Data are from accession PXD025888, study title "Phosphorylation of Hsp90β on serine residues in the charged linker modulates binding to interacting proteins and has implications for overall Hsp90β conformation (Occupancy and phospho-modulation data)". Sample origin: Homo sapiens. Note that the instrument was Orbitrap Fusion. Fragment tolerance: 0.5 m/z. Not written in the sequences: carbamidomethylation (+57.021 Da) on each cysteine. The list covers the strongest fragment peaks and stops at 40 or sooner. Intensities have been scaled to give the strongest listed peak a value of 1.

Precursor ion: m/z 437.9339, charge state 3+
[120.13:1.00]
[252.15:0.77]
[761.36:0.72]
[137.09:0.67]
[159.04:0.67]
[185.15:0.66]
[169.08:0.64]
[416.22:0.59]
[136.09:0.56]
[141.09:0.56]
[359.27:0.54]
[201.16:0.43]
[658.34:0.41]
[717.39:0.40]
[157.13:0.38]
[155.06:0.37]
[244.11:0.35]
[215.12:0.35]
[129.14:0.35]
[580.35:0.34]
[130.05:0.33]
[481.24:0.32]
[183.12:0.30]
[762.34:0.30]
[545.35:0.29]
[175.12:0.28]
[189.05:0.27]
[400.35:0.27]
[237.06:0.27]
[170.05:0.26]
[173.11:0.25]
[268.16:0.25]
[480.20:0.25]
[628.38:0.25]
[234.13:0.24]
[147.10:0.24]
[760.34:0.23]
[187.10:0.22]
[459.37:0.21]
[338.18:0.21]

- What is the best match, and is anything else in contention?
  LPALTVHVTQPK[Label:13C(6)15N(2)], very strong

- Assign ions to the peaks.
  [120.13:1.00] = ?
[252.15:0.77] = y(2)
[761.36:0.72] = ?
[137.09:0.67] = y(1)-H2O
[159.04:0.67] = ?
[185.15:0.66] = ?
[169.08:0.64] = ?
[416.22:0.59] = b(8)++
[136.09:0.56] = ?
[141.09:0.56] = ?
[359.27:0.54] = y(6)++
[201.16:0.43] = ?
[658.34:0.41] = ?
[717.39:0.40] = y(6)
[157.13:0.38] = ?
[155.06:0.37] = y(1)
[244.11:0.35] = ?
[215.12:0.35] = ?
[129.14:0.35] = ?
[580.35:0.34] = y(5)
[130.05:0.33] = ?
[481.24:0.32] = y(4)
[183.12:0.30] = a(2)
[762.34:0.30] = ?
[545.35:0.29] = ?
[175.12:0.28] = ?
[189.05:0.27] = ?
[400.35:0.27] = ?
[237.06:0.27] = ?
[170.05:0.26] = ?
[173.11:0.25] = ?
[268.16:0.25] = ?
[480.20:0.25] = ?
[628.38:0.25] = ?
[234.13:0.24] = y(2)-H2O
[147.10:0.24] = ?
[760.34:0.23] = ?
[187.10:0.22] = ?
[459.37:0.21] = y(8)++
[338.18:0.21] = ?

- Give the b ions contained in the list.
  b8.

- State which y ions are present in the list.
  y1, y2, y4, y5, y6 and y8.